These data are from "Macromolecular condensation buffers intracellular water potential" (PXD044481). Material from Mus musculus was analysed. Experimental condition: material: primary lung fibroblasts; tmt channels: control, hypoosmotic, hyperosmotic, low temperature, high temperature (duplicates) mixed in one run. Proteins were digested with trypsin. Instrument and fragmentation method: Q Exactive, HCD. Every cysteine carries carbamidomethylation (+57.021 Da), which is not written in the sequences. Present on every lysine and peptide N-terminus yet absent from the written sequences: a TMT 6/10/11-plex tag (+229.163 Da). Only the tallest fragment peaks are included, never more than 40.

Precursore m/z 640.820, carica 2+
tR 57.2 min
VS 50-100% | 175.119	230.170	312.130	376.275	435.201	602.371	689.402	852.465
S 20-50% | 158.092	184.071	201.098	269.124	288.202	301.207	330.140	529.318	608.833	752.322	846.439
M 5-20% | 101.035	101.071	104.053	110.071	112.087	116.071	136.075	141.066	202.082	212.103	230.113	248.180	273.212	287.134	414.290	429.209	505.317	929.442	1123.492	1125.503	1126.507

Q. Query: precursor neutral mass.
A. 1279.625 Da, where the mass equals 2 times (m/z − 1.00728).

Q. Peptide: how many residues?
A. Number of residues: 9.

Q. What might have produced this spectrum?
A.
  ALDTTDMER, very strong, 99%

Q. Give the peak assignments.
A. 230.170 = intact tag, 175.119 = y1+, 435.201 = y3+, 846.439 = b6+, 529.318 = b3+, 752.322 = y6+, 301.207 = b1+, 158.092 = y1-NH3+, 287.134 = y2-NH3+, 273.212 = a1+, 104.053 = imm(M), 112.087 = imm(R-NH3), 414.290 = b2+

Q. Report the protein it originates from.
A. Transcription elongation factor SPT6 (Supt6h, Q62383), residues 442 to 450.

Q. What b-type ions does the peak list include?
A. b1, b2, b3 and b6.

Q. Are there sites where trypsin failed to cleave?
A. None present.

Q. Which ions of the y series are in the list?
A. y1, y3 and y6.